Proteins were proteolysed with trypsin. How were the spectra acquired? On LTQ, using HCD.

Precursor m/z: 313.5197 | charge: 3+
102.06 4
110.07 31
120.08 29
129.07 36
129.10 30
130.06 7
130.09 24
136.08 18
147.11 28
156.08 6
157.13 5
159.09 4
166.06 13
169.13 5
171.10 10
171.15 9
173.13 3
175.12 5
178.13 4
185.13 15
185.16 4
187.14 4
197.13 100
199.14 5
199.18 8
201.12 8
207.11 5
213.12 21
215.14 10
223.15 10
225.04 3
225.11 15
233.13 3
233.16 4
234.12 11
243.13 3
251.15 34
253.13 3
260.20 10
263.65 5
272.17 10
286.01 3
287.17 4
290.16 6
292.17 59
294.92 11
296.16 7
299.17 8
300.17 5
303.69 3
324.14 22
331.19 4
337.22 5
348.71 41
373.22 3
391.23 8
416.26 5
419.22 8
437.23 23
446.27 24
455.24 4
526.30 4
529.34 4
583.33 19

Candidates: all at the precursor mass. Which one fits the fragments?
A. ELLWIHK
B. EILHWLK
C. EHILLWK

B = EILHWLK. b and y ion matches: 5 for A, 7 for B and 3 for C.

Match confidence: confident
Marked peaks: y1 147.11 | y2 260.20 | y3 446.27 | y4 583.33 | y4^2+ 292.17 | y5^2+ 348.71 | b2 243.13 | y1-H2O 129.10 | y1-NH3 130.09 | a1 102.06 | a2 215.14 | internal LHW 437.23 | H immonium 110.07 | W immonium 159.09